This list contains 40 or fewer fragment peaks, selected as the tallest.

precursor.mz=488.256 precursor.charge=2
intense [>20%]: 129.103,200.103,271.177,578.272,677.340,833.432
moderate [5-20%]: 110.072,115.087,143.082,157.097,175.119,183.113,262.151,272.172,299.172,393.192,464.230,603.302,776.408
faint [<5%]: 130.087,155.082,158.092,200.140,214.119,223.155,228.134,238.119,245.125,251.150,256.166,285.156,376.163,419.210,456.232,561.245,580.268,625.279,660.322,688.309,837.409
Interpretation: AAGVVNAMSR
Conf.: 99%
Elemental formula: C39H70N14O13S
Intensity explained: 87%
Source protein: Protein Wnt-5a (WNT5A, P41221)
Location: 143-152
Protein's organism: Homo sapiens
Residues whose order the peaks leave open: none
Fragment matches:
m/z 175.12: y1
m/z 262.15: y2
m/z 393.19: y3
m/z 464.23: y4
m/z 578.27: y5
m/z 677.34: y6
m/z 776.41: y7
m/z 833.43: y8
m/z 143.08: b2
m/z 200.10: b3
m/z 299.17: b4
m/z 158.09: y1-17
m/z 245.13: y2-17
m/z 376.16: y3-17
m/z 561.25: y5-17
m/z 115.09: a2
m/z 271.18: a4
m/z 129.10: int GV-28
m/z 157.10: int GV
m/z 214.12: int VN
m/z 228.13: int AGV
m/z 256.17: int GVV
m/z 285.16: int VNA

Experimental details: Sample source (organism): Homo sapiens. The fragmentation method was HCD.